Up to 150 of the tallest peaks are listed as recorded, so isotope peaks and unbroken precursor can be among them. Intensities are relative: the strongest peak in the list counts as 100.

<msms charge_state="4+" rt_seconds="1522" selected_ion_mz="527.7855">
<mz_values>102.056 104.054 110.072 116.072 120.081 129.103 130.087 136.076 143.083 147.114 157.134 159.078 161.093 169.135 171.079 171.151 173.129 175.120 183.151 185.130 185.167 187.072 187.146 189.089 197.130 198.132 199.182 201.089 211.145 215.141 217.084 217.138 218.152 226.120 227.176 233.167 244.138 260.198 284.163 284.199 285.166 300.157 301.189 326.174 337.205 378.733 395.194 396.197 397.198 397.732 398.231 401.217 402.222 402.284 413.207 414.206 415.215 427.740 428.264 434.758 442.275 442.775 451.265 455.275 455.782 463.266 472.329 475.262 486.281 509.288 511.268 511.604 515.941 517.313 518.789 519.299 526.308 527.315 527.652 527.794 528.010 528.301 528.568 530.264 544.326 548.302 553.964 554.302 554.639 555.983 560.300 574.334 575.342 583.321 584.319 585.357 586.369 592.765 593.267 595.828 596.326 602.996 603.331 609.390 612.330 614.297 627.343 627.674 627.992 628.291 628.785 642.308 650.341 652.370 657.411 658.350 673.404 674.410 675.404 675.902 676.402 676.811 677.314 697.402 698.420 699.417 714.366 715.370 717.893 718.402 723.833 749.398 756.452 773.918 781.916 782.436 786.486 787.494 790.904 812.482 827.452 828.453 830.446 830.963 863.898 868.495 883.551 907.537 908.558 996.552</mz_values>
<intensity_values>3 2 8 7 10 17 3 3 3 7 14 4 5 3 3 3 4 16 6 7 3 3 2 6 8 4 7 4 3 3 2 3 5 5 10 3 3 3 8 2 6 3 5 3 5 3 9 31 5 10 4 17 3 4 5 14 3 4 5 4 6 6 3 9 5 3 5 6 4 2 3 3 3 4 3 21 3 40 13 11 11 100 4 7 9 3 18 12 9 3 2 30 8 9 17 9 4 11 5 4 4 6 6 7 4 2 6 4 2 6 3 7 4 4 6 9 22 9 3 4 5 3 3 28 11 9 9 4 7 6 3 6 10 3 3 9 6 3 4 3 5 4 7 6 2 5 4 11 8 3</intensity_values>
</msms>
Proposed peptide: STIFPQMIGHTLAVHDGRK [toss-up, 50%] or STIFPQMIGHTIAVHDGRK [toss-up, 50%]
Precursor neutral mass: 2107.113 Da
Annotated peaks for the leading candidate: 147.114 (y1), 475.262 (y4), 612.330 (y5), 782.436 (y7), 996.552 (y9), 595.828 (y11++), 652.370 (y12++), 717.893 (y13++), 781.916 (y14++), 830.446 (y15++), 553.964 (y15+++), 602.996 (y16+++), 189.089 (b2), 129.103 (y1-H2O), 130.087 (y1-NH3), 171.079 (b2-H2O), 284.163 (b3-H2O), 161.093 (a2), 104.054 (immonium M), 110.072 (immonium H), 120.081 (immonium F), 554.302 (y15+++ isotope), 554.639 (y15+++ 2nd isotope), 596.326 (y11++ isotope), 603.331 (y16+++ isotope), 718.402 (y13++ isotope)
Likely co-fragmented peptide: NVRVDIPLVGDVKR/3 at m/z 527.32, with 175.120 (y1), 402.284 (y3), 517.313 (y4), 574.334 (y5), 584.319 (b5), 673.404 (y6), 697.402 (b6), 786.486 (y7), 907.537 (b8)

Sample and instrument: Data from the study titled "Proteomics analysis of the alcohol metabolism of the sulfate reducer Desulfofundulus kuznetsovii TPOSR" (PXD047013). Sampled organism(s): Desulfofundulus sp. TPOSR. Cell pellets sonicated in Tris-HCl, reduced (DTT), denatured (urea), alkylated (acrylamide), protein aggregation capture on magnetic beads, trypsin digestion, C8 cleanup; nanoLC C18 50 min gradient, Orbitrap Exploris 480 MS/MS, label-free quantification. Experimental condition: strain: TPOSR (DSM 110707); genome: GCF_011393055.1; material: cells; treatment: lactate (20 mM) as electron donor; time: mid-exponential phase. Cleaved with trypsin. Instrument: Orbitrap Exploris 480 (fragmentation by HCD).